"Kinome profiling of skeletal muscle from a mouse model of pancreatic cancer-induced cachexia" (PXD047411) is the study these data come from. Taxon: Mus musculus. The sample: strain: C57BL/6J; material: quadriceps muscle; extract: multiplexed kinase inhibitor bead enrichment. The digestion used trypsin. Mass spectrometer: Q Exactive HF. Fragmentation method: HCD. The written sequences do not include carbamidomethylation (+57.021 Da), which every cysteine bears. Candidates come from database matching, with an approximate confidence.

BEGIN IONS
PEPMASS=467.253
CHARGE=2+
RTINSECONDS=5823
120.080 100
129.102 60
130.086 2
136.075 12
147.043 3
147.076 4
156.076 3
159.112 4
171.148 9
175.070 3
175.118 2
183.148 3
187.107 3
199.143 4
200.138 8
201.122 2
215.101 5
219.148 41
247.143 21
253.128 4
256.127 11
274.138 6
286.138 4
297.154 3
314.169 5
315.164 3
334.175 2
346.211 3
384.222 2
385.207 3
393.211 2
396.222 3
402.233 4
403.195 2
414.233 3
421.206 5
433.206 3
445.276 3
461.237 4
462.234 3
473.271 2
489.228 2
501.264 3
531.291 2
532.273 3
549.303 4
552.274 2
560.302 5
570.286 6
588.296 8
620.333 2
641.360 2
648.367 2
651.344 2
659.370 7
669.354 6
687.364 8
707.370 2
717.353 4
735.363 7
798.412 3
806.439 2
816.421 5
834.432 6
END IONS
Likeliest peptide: VSSKVEER, likely
Fragment ions:
mz,ion
159.112,a2+
175.118,y1+
187.107,b2+
256.127,b3-H2O+
274.138,b3+
384.222,b4-H2O+
385.207,b4-NH3+
402.233,b4+
433.206,y3+
532.273,y4+
816.421,y7-H2O+
834.432,y7+